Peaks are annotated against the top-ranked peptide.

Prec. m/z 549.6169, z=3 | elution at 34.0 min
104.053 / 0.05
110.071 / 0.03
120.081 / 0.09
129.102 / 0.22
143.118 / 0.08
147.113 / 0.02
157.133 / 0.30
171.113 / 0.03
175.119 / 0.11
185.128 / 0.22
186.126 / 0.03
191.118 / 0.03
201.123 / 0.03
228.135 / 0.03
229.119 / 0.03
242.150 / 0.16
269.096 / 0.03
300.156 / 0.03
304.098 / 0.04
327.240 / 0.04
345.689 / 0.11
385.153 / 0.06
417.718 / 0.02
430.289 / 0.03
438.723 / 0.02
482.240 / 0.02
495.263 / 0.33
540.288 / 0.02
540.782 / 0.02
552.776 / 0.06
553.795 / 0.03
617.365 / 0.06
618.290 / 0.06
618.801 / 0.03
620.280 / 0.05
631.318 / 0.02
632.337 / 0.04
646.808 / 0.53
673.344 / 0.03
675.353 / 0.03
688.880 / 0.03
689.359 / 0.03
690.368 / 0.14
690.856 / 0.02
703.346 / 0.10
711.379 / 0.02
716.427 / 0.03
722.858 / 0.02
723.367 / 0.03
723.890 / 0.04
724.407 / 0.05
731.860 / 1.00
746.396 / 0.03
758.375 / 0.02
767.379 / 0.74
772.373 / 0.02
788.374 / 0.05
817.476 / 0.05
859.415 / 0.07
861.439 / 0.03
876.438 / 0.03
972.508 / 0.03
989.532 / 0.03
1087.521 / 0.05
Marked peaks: {"immonium M": 104.053, "internal GL-CO": 143.118, "a2": 157.133, "internal GL": 171.113, "y1": 175.119, "b2": 185.128, "internal DL-CO": 201.123, "internal GLG": 228.135, "internal DL": 229.119, "b3": 242.150, "internal DLA": 300.156, "internal GMD": 304.098, "y5 2+": 345.689, "y3": 430.289, "y7 2+": 438.723, "y8 2+": 495.263, "y9 2+": 552.776, "y11 2+": 646.808, "y5-NH3": 673.344, "y5": 690.368, "y12 2+": 703.346, "y13-H2O 2+": 722.858, "y13 2+": 731.860, "y14-H2O 2+": 758.375, "y14 2+": 767.379, "y6-NH3": 788.374, "y7-NH3": 859.415, "y7": 876.438, "y9-NH3": 1087.521}
Likeliest peptide: IAGLGMDLADMERVR (prob. 99%)
PTMs: none
Molecular formula: C68H119N21O22S2
Precursor error: +0.5 ppm
Cleavages seen: 10 of 14
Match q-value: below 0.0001
Order taken from the database: G5-M6, A9-D10, M11-E12, R13-V14

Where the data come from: Organism(s): Akkermansia muciniphila ATCC BAA-835. Sample conditions: strain: MucT (ATCC BAA-835); material: cells; medium: basal medium; treatment: vehicle control; time: 12 h. The sample was digested using trypsin. Measured on Orbitrap Exploris 480 (HCD).